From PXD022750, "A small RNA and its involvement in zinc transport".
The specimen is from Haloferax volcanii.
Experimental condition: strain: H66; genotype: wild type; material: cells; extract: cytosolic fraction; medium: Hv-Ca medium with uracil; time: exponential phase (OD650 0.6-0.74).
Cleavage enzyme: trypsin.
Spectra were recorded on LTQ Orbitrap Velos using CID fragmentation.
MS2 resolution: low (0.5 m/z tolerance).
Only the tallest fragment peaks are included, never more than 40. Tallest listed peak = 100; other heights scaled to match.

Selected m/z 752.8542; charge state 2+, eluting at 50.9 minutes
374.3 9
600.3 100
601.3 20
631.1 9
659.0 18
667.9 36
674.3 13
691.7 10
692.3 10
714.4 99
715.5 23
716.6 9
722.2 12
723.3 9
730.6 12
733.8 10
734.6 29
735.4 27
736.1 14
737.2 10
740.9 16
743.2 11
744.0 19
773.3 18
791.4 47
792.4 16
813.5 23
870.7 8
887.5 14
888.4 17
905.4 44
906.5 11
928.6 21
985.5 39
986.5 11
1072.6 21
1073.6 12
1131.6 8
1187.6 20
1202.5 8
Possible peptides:
* GLFDSGDVNPEAQR, firm
Modified residues: none
Precursor mass error: -1.0 ppm
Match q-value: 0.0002
Ion assignments:
mz,ion
600.3,y5
714.4,y6
791.4,b8
905.4,b9
985.5,y9
667.9,y12++
813.5,y7
715.5,y6 M+1
1072.6,y10
928.6,y8
601.3,y5 M+1
1187.6,y11
744.0,precursor-H2O++
659.0,y12-H2O++
773.3,b8-H2O
888.4,b9-NH3
792.4,b8 M+1
887.5,b9-H2O
674.3,b7-H2O
1073.6,y10 M+1
906.5,b9 M+1
986.5,y9 M+1
692.3,b7
374.3,y3
1202.5,b12
1131.6,b11